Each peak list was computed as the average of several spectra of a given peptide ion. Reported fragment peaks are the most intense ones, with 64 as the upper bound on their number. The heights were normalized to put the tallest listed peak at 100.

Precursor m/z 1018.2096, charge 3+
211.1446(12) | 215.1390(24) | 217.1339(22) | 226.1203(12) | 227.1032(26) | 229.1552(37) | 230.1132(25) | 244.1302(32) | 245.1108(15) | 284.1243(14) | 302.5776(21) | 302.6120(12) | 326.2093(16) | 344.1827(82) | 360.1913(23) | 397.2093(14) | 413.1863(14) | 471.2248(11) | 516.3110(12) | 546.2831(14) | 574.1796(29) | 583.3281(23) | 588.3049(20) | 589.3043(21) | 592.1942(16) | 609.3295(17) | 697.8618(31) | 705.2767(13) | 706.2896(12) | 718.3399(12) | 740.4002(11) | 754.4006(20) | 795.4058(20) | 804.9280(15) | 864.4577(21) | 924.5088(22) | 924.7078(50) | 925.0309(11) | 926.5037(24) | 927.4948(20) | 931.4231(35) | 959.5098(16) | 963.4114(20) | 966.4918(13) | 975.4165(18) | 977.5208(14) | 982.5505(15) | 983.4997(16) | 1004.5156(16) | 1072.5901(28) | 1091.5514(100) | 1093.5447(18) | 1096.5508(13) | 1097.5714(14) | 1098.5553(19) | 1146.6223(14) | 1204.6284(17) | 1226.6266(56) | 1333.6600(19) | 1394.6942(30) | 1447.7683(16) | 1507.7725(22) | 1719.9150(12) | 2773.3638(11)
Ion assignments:
609.3295 y5
795.4058 y6
1091.5514 y9
546.2831 y9++
1204.6284 y10
1333.6600 y11
982.5505 b8
1097.5714 b9
1226.6266 b10
1394.6942 b12
697.8618 b12++
1507.7725 b13
754.4006 b13++
1719.9150 b15
925.0309 b16++
Ranking:
  RGIEWVQIDEPALVLELPQAWLDAYK | favoured
  RGIEWVQIDEPALVLELPQAWLN(deam)AYK | outside chance

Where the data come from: Species: Escherichia coli. The fragmentation method was HCD.